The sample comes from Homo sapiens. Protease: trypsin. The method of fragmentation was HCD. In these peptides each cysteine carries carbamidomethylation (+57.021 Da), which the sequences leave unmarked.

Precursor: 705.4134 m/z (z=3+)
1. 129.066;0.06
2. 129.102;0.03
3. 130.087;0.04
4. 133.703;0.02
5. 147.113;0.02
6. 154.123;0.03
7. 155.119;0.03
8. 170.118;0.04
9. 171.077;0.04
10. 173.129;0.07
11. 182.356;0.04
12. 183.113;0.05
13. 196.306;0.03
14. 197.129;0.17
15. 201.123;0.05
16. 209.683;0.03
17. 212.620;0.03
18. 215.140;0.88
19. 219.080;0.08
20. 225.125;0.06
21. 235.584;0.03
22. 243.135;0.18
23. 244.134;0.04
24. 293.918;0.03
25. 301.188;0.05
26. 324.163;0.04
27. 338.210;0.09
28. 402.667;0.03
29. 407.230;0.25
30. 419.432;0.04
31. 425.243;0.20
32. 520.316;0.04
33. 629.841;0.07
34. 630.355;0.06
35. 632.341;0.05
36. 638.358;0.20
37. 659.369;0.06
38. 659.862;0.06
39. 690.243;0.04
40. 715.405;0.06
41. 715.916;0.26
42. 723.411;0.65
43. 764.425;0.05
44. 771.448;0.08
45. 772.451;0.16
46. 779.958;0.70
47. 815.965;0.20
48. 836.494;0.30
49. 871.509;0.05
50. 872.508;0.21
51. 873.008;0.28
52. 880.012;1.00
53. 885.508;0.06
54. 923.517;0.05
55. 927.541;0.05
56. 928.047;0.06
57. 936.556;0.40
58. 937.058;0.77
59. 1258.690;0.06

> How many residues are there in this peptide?
Peptide length = 19 residues.

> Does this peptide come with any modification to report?
No, none.

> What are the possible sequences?
1. EILSILGLPHRPRPFSPGK - confident

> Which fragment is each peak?
147.113 y1 +K, 301.188 y3 +PG, 632.341 y6 +PFS, 638.358 y11^2+, 723.411 y13^2+ +GL, 779.958 y14^2+ +L, 836.494 y15^2+ +I, 880.012 y16^2+ +S, 936.556 y17^2+ +L, 243.135 b2 +EI, 129.102 y1-18, 130.087 y1-17, 1258.690 y11-17, 629.841 y11-17^2+, 771.448 y14-17^2+, 927.541 y17-18^2+, 928.047 y17-17^2+, 225.125 b2-18, 338.210 b3-18, 425.243 b4-18, 215.140 a2, 173.129 int(LS-28), 183.113 int(LS-18), 201.123 int(LS), 937.058 y17^2+ M+1

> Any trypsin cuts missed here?
Missed sites: 0.

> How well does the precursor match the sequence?
Theoretical m/z = 705.4126, thus error = +1.1 ppm.